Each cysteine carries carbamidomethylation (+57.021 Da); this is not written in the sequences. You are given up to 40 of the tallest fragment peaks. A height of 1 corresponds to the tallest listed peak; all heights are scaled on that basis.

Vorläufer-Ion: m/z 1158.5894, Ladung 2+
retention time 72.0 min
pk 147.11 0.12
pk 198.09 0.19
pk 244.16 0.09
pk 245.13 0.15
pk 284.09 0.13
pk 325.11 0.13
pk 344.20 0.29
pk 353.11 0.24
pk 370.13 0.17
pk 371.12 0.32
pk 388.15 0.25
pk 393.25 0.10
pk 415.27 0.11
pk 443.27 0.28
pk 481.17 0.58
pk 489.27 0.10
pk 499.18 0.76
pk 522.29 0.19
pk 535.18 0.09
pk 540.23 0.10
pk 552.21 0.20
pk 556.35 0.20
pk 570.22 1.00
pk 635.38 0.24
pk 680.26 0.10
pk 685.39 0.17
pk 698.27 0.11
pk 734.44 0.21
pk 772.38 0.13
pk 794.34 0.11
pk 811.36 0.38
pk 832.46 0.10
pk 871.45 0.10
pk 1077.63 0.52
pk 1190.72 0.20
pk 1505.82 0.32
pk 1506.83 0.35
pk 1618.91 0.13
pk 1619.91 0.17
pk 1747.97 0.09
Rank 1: [-18.0106]-EDGSQAQLGEELPFVVIEFVK
Match probability: 75%
Ion assignments: y1 = 147.11, PF internal = 245.13, b3 = 284.09, PFV internal = 344.20, b4-H2O = 353.11, b4 = 371.12, DGSQ internal = 388.15, y3 = 393.25, PFVV internal = 443.27, b5-H2O = 481.17, VIEF internal = 489.27, b5 = 499.18, y4 = 522.29, b6-H2O = 552.21, PFVVI internal = 556.35, b6 = 570.22, y5 = 635.38, b7-H2O = 680.26, PFVVIE internal = 685.39, b7 = 698.27, y6 = 734.44, b8 = 811.36, y9 = 1077.63, y10 = 1190.72, y13 = 1505.82, y13 isotope = 1506.83, y14 = 1618.91, y14 isotope = 1619.91

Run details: Species sampled: Prevotella intermedia ATCC 25611 = DSM 20706. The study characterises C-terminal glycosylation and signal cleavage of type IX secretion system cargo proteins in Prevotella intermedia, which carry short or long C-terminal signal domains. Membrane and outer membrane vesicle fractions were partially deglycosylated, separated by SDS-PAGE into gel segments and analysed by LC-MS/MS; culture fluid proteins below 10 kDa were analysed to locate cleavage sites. Experimental condition: strain: ATCC 25611; medium: brain-heart infusion and tryptic soy broth with hemin, vitamin K and cysteine; time: 24 h growth. Proteolysis was carried out with trypsin. The experiment used Orbitrap Fusion Lumos as its mass spectrometer.